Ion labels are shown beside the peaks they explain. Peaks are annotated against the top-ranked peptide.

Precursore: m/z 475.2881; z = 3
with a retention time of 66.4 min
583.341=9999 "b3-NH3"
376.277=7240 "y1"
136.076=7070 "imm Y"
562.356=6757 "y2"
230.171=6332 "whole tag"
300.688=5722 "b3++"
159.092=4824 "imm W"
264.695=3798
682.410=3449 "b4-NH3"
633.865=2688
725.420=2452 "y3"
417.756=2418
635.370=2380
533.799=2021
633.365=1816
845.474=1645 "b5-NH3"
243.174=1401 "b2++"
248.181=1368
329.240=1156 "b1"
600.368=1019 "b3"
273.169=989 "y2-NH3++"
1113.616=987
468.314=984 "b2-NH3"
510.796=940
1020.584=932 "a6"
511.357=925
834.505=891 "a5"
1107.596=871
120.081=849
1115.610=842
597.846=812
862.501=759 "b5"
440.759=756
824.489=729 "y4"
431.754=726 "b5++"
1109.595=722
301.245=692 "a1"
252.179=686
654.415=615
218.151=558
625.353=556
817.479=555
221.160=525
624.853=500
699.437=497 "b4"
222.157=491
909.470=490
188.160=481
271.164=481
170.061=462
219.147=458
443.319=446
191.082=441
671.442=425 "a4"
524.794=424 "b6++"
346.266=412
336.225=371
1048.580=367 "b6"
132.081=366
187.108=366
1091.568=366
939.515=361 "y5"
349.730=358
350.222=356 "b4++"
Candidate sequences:
- [TMT6plex]-VRDVYWK[TMT6plex]	0.99
Elemental formula: C62[13C]8H108N14[15N]2O15; Calculated monoisotopic mass: 1422.8389 Da; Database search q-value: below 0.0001; Protein match: Splicing factor 3B subunit 1 (Sf3b1, Q99NB9); Measured neutral mass: 1422.842 Da; Order not fixed by the main ion series: none

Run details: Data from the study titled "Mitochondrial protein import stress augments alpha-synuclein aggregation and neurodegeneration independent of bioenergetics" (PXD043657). The sample was sourced from Mus musculus. The sample: material: spinal cord, Triton X-100 insoluble fraction; extract: 0.5% Triton X-100 insoluble fraction. The sample was digested using trypsin. Spectrometer: Orbitrap Fusion Lumos.